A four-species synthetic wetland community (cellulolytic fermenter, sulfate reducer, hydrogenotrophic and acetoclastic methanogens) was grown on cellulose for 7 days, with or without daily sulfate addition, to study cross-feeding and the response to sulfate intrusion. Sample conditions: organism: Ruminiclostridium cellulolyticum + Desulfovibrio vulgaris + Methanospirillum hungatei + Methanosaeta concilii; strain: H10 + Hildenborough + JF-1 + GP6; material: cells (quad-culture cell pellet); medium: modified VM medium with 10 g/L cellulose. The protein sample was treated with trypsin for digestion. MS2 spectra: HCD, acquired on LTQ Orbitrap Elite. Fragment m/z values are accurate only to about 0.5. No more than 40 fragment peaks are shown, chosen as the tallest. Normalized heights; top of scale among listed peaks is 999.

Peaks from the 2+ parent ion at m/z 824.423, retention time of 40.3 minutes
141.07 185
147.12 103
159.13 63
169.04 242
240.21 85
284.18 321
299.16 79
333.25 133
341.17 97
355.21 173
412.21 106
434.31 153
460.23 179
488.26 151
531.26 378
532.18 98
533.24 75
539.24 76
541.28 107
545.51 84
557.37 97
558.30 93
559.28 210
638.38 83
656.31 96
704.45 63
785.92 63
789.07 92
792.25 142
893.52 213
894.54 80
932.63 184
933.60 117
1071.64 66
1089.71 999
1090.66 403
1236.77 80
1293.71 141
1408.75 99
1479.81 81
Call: APADGFPVGTTTVTWK (high)
Mods: none
Calculated mass: 1646.8304 Da
Bonds covered: 11 of 15
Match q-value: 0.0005
Source protein: Type 3a cellulose-binding domain protein (Ccel_1491, B8I218)
Location: 503-518
Species: Ruminiclostridium cellulolyticum
Observed mass: 1646.831 Da
Termini: one end was not made by the enzyme
Order not shown by the fragments: G9-V13
Interpreted peaks: 141.07 = a2 | 147.12 = y1 | 159.13 = immonium W | 169.04 = b2 | 240.21 = b3 | 333.25 = y2 | 355.21 = b4 | 412.21 = b5 | 434.31 = y3 | 531.26 = a6 | 541.28 = b6-H2O | 545.51 = y10^2 | 559.28 = b6 | 638.38 = b7-H2O | 656.31 = b7 | 789.07 = y15^2 | 893.52 = y8 | 894.54 = y8 13C | 1071.64 = y10-H2O | 1089.71 = y10 | 1090.66 = y10 13C | 1236.77 = y11 | 1293.71 = y12 | 1408.75 = y13 | 1479.81 = y14